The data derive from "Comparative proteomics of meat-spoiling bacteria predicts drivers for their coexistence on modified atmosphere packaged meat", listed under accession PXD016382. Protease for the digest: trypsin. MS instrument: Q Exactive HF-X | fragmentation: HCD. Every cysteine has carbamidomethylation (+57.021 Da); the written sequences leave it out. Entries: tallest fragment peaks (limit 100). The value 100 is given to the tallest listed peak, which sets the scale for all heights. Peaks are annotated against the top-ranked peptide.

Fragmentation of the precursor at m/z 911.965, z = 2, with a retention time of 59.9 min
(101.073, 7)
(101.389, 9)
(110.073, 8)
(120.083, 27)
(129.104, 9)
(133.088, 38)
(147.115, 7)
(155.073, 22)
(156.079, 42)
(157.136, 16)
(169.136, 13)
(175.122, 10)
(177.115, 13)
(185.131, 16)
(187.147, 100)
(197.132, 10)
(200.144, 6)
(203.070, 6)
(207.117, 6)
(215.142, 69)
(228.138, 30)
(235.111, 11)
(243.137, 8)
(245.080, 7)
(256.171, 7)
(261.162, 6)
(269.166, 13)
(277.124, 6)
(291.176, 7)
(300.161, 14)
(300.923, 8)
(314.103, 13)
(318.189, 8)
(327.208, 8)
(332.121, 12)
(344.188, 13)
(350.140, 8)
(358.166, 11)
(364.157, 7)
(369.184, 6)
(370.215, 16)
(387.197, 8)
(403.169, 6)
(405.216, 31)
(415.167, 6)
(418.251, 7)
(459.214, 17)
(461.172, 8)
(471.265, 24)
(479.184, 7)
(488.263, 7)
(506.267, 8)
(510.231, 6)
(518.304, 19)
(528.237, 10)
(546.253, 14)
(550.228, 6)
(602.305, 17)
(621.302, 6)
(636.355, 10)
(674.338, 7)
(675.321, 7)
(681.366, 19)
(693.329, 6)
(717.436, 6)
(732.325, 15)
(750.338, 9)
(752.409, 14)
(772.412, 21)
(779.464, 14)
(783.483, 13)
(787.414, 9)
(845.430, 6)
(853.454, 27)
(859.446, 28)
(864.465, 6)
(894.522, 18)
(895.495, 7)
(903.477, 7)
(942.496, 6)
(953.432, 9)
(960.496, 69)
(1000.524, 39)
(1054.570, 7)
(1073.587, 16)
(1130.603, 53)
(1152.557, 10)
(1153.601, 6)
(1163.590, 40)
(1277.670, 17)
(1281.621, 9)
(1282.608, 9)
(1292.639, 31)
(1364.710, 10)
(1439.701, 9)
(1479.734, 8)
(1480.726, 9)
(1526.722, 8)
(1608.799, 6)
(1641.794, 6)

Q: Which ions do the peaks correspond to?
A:
y1 +H 156.079
y2 +I 269.166
y3 +T 370.215
y4 +T 471.265
y5 +M 602.305
y7 +GL 772.412
y8 +S 859.446
y9 +T 960.496
y10 +I 1073.587
y11 +G 1130.603
y12 +F 1277.670
y13 +S 1364.710
y14 +D 1479.734
y15 +E 1608.799
b2 +TL 215.142
b3 +E 344.188
b4 +D 459.214
b5 +S 546.253
b7 +FG 750.338
y9-H2O 942.496
b2-H2O 197.132
b5-H2O 528.237
b7-H2O 732.325
a2 187.147
internal DS 203.070
internal SF-CO 207.117
internal SF 235.111
internal LE 243.137
internal ED 245.080
internal FGI 318.189
internal DSF 350.140
internal LED 358.166
internal SFGI 405.216
internal EDSF 479.184
H immonium 110.073
F immonium 120.083
y14+i 1480.726

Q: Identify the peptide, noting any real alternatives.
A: TLEDSFGITSGLMTTIH [firm]

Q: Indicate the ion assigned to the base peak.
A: m/z 187.147, ion a2, the first 2 residues (TL), charge 1+, minus CO.

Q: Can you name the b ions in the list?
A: b2, b3, b4, b5 and b7.

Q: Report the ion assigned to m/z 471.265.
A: The peak at m/z 471.265 comes from y4, that is, the last 4 residues (TTIH), charge 1+.